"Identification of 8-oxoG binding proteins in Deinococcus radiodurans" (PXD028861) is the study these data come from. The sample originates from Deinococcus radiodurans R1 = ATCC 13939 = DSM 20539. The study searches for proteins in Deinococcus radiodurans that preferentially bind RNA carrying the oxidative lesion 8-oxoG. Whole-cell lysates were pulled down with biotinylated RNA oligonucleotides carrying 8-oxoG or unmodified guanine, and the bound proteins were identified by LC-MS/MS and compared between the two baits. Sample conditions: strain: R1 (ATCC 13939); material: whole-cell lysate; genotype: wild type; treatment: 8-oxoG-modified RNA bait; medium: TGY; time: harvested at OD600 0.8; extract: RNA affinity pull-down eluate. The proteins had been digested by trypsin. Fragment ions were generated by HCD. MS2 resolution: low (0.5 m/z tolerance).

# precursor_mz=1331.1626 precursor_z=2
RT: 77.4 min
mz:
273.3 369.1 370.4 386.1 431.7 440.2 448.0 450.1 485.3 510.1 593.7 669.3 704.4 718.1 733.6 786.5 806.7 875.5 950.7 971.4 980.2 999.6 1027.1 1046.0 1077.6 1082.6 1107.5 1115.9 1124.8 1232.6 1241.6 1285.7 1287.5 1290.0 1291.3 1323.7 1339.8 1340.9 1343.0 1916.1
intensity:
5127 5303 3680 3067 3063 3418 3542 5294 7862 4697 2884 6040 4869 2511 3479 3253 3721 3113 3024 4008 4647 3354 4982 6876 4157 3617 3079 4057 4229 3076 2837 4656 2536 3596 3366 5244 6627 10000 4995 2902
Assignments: {"1323.7": "y11", "733.6": "y13²⁺", "1124.8": "y21²⁺", "485.3": "b6"}
Putative peptide: GGTVVAVGTPEEVAAHPTSYTGEYLR (0.60)